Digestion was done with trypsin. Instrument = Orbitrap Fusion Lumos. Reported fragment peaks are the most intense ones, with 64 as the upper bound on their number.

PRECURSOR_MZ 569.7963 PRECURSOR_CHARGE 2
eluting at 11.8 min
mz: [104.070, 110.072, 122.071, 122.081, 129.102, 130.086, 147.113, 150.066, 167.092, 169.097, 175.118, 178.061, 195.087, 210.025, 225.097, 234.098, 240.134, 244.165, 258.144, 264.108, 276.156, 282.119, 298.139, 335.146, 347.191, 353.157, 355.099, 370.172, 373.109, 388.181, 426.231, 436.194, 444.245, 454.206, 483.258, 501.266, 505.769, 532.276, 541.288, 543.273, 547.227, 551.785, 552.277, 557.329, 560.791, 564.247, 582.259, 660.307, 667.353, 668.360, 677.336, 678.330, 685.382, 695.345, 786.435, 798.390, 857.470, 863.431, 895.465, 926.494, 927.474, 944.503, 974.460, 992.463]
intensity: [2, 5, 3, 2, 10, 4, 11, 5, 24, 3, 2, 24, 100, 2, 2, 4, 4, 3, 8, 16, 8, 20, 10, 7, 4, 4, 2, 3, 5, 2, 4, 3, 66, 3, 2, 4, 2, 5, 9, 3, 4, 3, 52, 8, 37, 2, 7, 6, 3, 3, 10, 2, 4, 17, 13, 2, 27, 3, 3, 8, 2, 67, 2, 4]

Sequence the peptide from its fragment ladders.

Precursor m/z = 569.7963, charge = 2+, neutral mass = 1137.578 Da.

We read the y series from the C-terminus, starting from water plus a proton (19.018):
y1 147.113: +128.095 = K
y2 276.156: +129.043 = E
y3 347.191: +71.035 = A
y4 444.245: +97.054 = P
y5 557.329: +113.084 = L/I
y6 685.382: +128.053 = Q
y7 786.435: +101.053 = T
y8 857.470: +71.035 = A
y9 944.503: +87.033 = S
MH+ minus the last y ion: 194.08 = maybe G + H; order not shown

b series from the N-terminal end, starting value H+ (1.007):
b2 195.087: +194.080 = maybe G + H; order not shown
b3 282.119: +87.032 = S
b4 353.157: +71.038 = A
b5 454.206: +101.049 = T
b6 582.259: +128.053 = Q
b7 695.345: +113.086 = L/I
b9 863.431: +168.086 = maybe A + P; order not shown
From the end of the b ladder to the whole peptide (MH+, less water): 257.14 = maybe E + K, or R + T; order not shown

These singly charged ions give only part of the sequence: [194.080]SATQLPAEK. I and L are not distinguished.

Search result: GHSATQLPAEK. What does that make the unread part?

194.080 = GH (calculated 194.080)
Peptide mass: 1137.578 Da (calculated).

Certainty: 0.99
Peak annotations: 110.072 [Imm-H] | 129.102 [y1-H2O] | 130.086 [y1-NH3] | 147.113 [y1] | 167.092 [a2] | 169.097 [int. PA] | 195.087 [b2] | 225.097 [int. HS] | 258.144 [y2-H2O] | 264.108 [b3-H2O] | 276.156 [y2] | 282.119 [b3] | 298.139 [int. PAE] | 335.146 [b4-H2O] | 347.191 [y3] | 353.157 [b4] | 388.181 [int. SATQ] | 426.231 [y4-H2O] | 436.194 [b5-H2O] | 444.245 [y4] | 454.206 [b5] | 532.276 [y10-H2O²⁺] | 541.288 [y10²⁺] | 557.329 [y5] | 560.791 [precursor-H2O²⁺] | 564.247 [b6-H2O] | 582.259 [b6] | 667.353 [a7] | 668.360 [y6-NH3] | 677.336 [b7-H2O] | 685.382 [y6] | 695.345 [b7] | 786.435 [y7] | 857.470 [y8] | 863.431 [b9] | 926.494 [y9-H2O] | 927.474 [y9-NH3] | 944.503 [y9] | 974.460 [b10-H2O]